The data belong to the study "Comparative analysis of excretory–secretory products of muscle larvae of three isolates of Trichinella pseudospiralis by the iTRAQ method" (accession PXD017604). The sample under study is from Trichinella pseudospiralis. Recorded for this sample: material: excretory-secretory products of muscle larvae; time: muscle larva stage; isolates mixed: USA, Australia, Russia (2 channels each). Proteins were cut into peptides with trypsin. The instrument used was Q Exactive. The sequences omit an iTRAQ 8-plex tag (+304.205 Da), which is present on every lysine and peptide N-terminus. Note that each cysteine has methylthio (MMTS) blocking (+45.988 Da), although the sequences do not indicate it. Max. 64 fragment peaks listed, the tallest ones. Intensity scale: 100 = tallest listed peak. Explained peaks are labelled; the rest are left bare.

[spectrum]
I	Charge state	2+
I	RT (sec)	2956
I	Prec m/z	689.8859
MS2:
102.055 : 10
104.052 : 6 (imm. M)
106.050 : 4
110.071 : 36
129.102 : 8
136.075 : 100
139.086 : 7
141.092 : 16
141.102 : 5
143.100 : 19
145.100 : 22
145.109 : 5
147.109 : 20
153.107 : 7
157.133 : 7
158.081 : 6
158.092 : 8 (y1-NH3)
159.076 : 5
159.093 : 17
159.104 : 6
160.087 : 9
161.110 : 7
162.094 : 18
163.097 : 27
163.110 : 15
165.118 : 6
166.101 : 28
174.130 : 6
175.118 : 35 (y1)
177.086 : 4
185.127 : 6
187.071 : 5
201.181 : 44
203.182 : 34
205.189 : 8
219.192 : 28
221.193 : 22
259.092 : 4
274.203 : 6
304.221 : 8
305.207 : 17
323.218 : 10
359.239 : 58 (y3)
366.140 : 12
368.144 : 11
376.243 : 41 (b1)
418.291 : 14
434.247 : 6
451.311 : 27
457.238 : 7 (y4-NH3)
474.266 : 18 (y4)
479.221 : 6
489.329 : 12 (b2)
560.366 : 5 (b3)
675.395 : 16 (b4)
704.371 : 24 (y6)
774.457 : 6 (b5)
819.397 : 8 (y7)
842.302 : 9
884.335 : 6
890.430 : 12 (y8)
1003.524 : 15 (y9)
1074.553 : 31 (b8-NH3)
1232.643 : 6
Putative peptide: AIADVMN(deam)ALR - 0.99
Elemental formula: C52[13C]7H103N16[15N]O18S; Monoisotopic mass: 1377.7593 Da; Error: -1.5 ppm; Share of listed intensity explained: 30%; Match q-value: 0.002; Precursor neutral mass: 1377.757 Da